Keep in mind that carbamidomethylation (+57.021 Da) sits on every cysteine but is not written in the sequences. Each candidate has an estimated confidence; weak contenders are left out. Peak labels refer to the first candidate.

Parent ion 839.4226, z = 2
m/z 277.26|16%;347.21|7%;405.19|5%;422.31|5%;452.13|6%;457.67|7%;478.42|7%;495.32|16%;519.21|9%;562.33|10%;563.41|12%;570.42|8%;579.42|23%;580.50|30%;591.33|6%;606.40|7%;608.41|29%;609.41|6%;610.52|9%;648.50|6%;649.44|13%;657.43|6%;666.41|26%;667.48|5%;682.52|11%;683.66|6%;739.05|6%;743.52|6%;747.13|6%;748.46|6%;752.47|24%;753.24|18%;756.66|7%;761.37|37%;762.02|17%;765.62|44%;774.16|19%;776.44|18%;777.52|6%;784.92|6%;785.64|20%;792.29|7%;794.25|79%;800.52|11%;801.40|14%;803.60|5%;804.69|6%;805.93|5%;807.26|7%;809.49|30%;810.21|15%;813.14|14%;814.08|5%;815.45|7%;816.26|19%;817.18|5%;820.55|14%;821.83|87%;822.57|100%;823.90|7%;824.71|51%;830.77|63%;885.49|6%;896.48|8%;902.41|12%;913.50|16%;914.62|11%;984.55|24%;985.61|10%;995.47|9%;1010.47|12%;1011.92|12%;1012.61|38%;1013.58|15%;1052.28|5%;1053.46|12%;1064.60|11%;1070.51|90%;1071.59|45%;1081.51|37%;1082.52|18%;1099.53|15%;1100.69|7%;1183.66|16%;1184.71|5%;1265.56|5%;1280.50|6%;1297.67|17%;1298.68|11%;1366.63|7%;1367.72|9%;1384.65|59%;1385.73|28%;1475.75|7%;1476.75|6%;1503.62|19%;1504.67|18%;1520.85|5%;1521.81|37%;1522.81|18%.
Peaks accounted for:
y4 579.42
y5 +S 666.41
y6 +V 765.62
y7 +H 902.41
y9 +PA 1070.51
y10 +I 1183.66
y11 +N 1297.67
y12 +S 1384.65
y13 +H 1521.81
y13^2 761.37
b4 495.32
b5 +I 608.41
b7 +PA 776.44
b8 +H 913.50
b9 +V 1012.61
b10 +S 1099.53
y4-17 562.33
y5-18 648.50
y9-17 1053.46
y12-18 1366.63
y12-17 1367.72
b2-17 277.26
b5-17 591.33
b8-17 896.48
b9-17 995.47
b10-18 1081.51
a5 580.50
a13 1475.75
y11^2 or y5-17 649.44
b13^2 or y13-18^2 752.47
precursor-18^2 830.77
b5 13C 609.41
y5 13C 667.48
b7 13C 777.52
b8 13C 914.62
b9 13C 1013.58
y9 13C 1071.59
b10-18 13C 1082.52
b10 13C 1100.69
y10 13C 1184.71
y11 13C 1298.68
y12 13C 1385.73
y13 13C 1522.81
Suggested sequence: RHSNIPAHVSPCFR (99%)
PTMs: only the fixed ones
Matched intensity: 52%
Bonds covered: 9 of 13
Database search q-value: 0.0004
Residues whose order the peaks leave open: P6-A7, P11-R14

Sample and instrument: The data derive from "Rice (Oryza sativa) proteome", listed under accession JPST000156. The sample derives from Oryza sativa. Experimental condition: material: undifferentiated cultured cells; extract: tryptic digest. Proteolysis: trypsin. MS used: LTQ Orbitrap. Fragment m/z values are accurate only to about 0.5.